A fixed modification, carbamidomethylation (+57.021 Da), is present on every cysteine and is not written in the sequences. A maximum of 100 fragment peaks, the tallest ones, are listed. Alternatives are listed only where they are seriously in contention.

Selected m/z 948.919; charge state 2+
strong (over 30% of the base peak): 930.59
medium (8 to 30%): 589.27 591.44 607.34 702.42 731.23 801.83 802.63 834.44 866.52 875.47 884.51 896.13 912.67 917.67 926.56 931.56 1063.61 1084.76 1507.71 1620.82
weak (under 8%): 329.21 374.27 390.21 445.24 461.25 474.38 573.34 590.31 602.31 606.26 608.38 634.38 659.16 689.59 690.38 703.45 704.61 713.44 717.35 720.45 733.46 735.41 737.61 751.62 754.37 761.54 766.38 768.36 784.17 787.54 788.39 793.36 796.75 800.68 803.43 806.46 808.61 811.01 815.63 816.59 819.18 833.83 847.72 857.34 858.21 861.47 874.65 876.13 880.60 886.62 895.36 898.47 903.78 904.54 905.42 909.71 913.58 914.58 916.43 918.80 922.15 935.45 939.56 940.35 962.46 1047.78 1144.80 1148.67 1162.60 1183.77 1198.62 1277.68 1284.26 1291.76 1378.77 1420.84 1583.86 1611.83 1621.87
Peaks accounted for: 390.21 y3, 589.27 b5-NH3, 590.31 b5-NH3 M+1, 602.31 y5-H2O, 606.26 b5, 717.35 b6-H2O, 735.41 b6, 806.46 a7, 834.44 b7, 866.52 b15-H2O++, 875.47 b15++, 898.47 y15++, 935.45 y8, 962.46 b8, 1063.61 y9, 1148.67 b10, 1162.60 y10, 1277.68 b11, 1291.76 y11, 1378.77 b12, 1507.71 b13, 1583.86 y13, 1620.82 b14, 1621.87 b14 M+1
Candidates:
1. TPDYEEVKGEETELEE [high]
Chemical formula: C80H121N17O36; Calculated mass: 1895.8160 Da; Matched intensity: 27%; Backbone bonds with an ion: 12 of 15; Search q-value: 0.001; Organism: Bacillus subtilis; Order taken from the database: P2-D3, Y4-E5, G9-E10

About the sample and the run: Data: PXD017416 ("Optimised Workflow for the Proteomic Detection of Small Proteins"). Taxonomy: Bacillus subtilis subsp. subtilis str. 168. Experimental condition: strain: 168 trp+; material: cells; extract: trypsin digest; method: LTQ Orbitrap Elite, CID. Digested with trypsin. Fragmentation used: CID. The fragment scans are low resolution (about ±0.5 m/z).